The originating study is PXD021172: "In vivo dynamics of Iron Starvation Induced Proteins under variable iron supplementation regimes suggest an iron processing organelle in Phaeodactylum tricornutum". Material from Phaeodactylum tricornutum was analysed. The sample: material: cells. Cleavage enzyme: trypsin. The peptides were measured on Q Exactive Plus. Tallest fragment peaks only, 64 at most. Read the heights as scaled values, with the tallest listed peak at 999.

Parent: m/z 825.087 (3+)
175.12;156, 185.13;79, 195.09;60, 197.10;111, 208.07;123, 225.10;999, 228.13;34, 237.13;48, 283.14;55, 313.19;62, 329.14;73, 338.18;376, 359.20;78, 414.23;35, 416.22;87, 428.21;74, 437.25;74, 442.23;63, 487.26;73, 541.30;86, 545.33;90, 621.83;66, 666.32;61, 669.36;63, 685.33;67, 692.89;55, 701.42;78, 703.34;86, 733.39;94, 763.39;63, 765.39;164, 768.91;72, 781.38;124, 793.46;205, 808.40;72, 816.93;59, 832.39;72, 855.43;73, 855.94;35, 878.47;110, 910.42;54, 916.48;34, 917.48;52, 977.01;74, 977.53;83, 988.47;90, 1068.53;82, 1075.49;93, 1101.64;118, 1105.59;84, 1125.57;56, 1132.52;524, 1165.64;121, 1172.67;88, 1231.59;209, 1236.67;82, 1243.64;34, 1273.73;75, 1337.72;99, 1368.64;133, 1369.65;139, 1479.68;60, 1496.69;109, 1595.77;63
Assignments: 225.10: b2; 1132.52: y11; 338.18: b3; 1231.59: y12; 765.39: b7; 175.12: y1; 1369.65: y13 iso1; 1368.64: y13; 197.10: a2; 878.47: b8; 1496.69: y14; 1075.49: y10; 988.47: y9; 703.34: y6; 1105.59: b10; 977.53: b9; 1068.53: y20++; 359.20: y3; 428.21: int(VDNV); 437.25: b4; 487.26: y4; 329.14: int(VDN); 832.39: y7; 685.33: y6-H2O; 621.83: b11++; 763.39: b15-NH3++; 1595.77: y15; 442.23: int(IVDN); 666.32: b6; 1479.68: y14-NH3; 237.13: int(HV); 228.13: int(VQ)
Peptide call: SHIVDNVLVQHVGSGVESEQPSR - confident, 99%
Formula: C104H169N33O37; Backbone bonds with an ion: 17 of 22; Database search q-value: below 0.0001; Protein: CRAL-TRIO domain-containing protein (PHATRDRAFT_42504, B7FRI5); Residues: 387-409